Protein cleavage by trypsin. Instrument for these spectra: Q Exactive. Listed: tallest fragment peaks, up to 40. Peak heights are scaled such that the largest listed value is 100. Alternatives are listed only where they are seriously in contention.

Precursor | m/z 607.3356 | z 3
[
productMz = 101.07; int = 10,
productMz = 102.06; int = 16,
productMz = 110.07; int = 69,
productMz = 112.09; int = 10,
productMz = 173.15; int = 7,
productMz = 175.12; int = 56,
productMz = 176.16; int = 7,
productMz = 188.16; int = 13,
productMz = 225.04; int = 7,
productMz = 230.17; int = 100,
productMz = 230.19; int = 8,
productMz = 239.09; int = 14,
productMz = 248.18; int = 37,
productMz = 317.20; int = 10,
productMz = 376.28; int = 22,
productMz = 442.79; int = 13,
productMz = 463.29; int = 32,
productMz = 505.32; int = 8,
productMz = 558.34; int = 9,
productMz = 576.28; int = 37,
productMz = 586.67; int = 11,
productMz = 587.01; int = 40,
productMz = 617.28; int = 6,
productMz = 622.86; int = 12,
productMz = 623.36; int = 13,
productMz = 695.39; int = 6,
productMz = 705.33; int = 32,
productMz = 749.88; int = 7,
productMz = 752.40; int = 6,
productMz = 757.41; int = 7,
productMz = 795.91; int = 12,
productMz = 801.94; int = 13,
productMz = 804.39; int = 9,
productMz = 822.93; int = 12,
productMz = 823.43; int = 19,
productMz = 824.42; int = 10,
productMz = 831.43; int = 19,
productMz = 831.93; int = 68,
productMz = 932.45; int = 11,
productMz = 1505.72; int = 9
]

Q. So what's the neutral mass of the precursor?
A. 1818.985 Da; that is (m/z − 1.00728) times 3.

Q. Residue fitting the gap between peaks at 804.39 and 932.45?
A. Observed difference: 128.06. Matching residue: glutamine (Q). Residue mass: 128.06.

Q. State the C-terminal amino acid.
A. R (arginine).

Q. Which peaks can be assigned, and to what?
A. 175.12 y1; 558.34 y7(2+); 622.86 y8(2+); 752.40 y11(2+); 317.20 b1; 576.28 b4; 705.33 b5; 804.39 b6; 932.45 b7; 823.43 b11(2+); 101.07 Q immonium; 102.06 E immonium; 112.09 R-17 immonium; 230.17 intact tag; 623.36 y8(2+) M+1

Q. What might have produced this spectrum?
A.
#1 [+229.1629]-SGSDEVQVK[+229.1629]QER | secure

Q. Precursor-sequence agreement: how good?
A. With a calculated m/z of 607.3353, the error comes to +0.5 ppm.

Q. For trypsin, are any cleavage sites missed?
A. Missed cleavage count: 1; located after K9.

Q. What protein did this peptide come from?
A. Complement C3 (C3, Q2UVX4), residues 1569 to 1580.